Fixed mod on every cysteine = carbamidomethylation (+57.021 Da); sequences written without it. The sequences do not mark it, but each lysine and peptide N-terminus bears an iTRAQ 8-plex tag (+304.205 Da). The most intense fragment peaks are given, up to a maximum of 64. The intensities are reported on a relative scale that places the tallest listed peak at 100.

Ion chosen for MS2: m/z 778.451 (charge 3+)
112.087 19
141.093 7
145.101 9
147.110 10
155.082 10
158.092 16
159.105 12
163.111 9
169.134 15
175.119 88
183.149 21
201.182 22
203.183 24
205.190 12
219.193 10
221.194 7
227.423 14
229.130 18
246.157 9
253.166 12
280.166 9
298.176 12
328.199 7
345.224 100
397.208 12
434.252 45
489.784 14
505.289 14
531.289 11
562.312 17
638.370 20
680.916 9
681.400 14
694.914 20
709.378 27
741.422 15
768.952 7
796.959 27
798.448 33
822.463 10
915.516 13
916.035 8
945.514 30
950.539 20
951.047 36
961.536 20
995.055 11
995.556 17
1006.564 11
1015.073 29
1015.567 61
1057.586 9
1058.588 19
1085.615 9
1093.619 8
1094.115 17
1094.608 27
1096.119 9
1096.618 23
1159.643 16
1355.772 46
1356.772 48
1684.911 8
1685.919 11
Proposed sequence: EAGFLRPVTIFGPIADVAR
How sure: highly likely, 90%
Alternative assignments: none close
Modified residues: only the fixed ones; Backbone bonds with an ion: 15 of 18; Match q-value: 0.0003; Neutral mass: 2332.331 Da; Order taken from the database: P7-V8, P13-I14, A15-D16
Fragment annotation:
112.087 19 immonium R-NH3
141.093 7 ?
145.101 9 ?
147.110 10 ?
155.082 10 internal GP
158.092 16 y1-NH3+
159.105 12 ?
163.111 9 ?
169.134 15 ?
175.119 88 y1+
183.149 21 ?
201.182 22 ?
203.183 24 ?
205.190 12 ?
219.193 10 ?
221.194 7 ?
227.423 14 ?
229.130 18 y2-NH3+
246.157 9 y2+
253.166 12 ?
280.166 9 internal PVT-H2O
298.176 12 internal PVT
328.199 7 y3-NH3+
345.224 100 y3+
397.208 12 internal PIAD
434.252 45 b1+
489.784 14 b6++
505.289 14 b2+
531.289 11 y5+
562.312 17 b3+
638.370 20 b9++
680.916 9 ?
681.400 14 ?
694.914 20 b10++
709.378 27 b4+
741.422 15 y7+
768.952 7 ?
796.959 27 b12++
798.448 33 y8+
822.463 10 b5+
915.516 13 ?
916.035 8 ?
945.514 30 y9+
950.539 20 y18++
951.047 36 y18++ isotope
961.536 20 b6-NH3+
995.055 11 b16++
995.556 17 b16++ isotope
1006.564 11 ?
1015.073 29 ?
1015.567 61 ?
1057.586 9 ?
1058.588 19 y10+
1085.615 9 ?
1093.619 8 ?
1094.115 17 ?
1094.608 27 ?
1096.119 9 ?
1096.618 23 ?
1159.643 16 y11+
1355.772 46 y13+
1356.772 48 y13+ isotope
1684.911 8 ?
1685.919 11 ?

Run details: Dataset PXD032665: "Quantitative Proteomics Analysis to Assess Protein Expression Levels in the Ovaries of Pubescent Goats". In terms of species, the sample is from Capra hircus. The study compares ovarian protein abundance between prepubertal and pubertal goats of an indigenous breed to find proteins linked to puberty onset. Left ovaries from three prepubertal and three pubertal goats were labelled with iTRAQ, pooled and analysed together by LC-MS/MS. Experimental condition: strain: Anhui white goat; material: ovary; itraq mix: prepubertal and pubertal ovaries. The proteins were cleaved with trypsin. The measurements were made on Q Exactive HF.